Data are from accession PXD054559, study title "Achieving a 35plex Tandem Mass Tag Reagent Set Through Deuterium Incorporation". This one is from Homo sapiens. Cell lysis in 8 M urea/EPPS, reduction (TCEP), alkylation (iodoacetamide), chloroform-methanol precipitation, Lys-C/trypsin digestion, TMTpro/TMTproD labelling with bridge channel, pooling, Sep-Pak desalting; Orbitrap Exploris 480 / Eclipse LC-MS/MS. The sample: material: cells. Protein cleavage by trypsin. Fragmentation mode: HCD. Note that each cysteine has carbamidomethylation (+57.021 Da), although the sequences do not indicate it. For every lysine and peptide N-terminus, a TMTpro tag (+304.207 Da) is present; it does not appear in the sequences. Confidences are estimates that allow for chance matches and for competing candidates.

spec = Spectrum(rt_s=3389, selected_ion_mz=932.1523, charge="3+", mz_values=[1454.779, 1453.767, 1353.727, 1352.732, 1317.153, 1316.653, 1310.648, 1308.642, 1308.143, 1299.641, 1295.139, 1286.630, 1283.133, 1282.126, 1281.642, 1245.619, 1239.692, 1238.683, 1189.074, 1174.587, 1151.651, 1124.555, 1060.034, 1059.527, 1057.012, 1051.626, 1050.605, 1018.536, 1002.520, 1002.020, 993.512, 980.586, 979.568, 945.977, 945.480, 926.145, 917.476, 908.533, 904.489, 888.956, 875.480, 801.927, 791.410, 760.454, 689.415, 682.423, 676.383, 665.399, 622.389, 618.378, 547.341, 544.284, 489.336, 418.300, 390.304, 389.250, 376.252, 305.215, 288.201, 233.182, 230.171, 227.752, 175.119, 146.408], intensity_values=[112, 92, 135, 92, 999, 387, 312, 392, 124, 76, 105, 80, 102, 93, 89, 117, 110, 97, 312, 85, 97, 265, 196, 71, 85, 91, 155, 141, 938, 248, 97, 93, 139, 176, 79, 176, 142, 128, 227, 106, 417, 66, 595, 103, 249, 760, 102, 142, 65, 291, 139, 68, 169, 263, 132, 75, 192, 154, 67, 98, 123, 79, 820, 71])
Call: LEEDINSSMTNSTAASRPPVTLR via the M+1 peak
How sure: 75%
Close rivals: LEEDINSSMTN[+0.9840]STAASRPPVTLR (confidence 10%)
From protein: Poly(rC)-binding protein 1 (PCBP1, Q15365) | Location: 79-101 | Neutral mass: 2793.435 Da (M+1 peak)
What each peak is (top candidate): 175.119 = y1, 288.201 = y2, 305.215 = tag ion, 389.250 = y3, 390.304 = a1, 418.300 = b1, 547.341 = b2, 665.399 = y6-NH3, 676.383 = b3, 682.423 = y6, 791.410 = b4, 904.489 = b5, 908.533 = y8-NH3, 926.145 = prec-NH3+++, 945.480 = y18++, 945.977 = y18++ isotope, 979.568 = y9-NH3, 993.512 = y19-NH3++, 1002.020 = y19++, 1002.520 = y19++ isotope, 1018.536 = b6, 1050.605 = y10-NH3, 1059.527 = y20++, 1060.034 = y20++ isotope, 1151.651 = y11-NH3, 1174.587 = b8-H2O, 1238.683 = y12-NH3, 1239.692 = y12-NH3 isotope, 1352.732 = y13-NH3, 1353.727 = y13-NH3 isotope, 1453.767 = y14-NH3, 1454.779 = y14-NH3 isotope